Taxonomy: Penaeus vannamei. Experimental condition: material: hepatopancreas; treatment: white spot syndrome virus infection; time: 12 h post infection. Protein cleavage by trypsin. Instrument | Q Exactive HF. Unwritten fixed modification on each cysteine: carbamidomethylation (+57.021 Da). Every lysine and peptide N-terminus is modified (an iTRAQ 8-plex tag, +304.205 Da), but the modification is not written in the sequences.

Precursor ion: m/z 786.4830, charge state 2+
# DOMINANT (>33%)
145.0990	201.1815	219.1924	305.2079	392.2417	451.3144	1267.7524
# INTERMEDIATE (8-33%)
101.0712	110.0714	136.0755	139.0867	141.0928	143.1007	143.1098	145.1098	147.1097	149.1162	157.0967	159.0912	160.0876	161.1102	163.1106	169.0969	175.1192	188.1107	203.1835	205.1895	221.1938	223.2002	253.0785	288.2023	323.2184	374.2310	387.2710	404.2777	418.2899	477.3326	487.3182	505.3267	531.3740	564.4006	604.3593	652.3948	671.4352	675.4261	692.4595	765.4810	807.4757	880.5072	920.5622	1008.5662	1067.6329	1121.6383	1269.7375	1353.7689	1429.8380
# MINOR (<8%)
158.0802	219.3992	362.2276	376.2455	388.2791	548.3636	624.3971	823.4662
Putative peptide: SIFLDQLK
Confidence in the match: moderate, 65%
Other contenders: SLFLDQLK - very low, 35%
The sequence fits with Ile and with Leu.
Precursor neutral mass: 1570.951 Da
Peak identities, assuming the first:
451.3144 → y1
564.4006 → y2
692.4595 → y3
807.4757 → y4
920.5622 → y5
1067.6329 → y6
392.2417 → b1
505.3267 → b2
652.3948 → b3
765.4810 → b4
880.5072 → b5
1008.5662 → b6
1121.6383 → b7
675.4261 → y3-NH3
487.3182 → b2-H2O
477.3326 → a2
624.3971 → a3
101.0712 → Imm-Q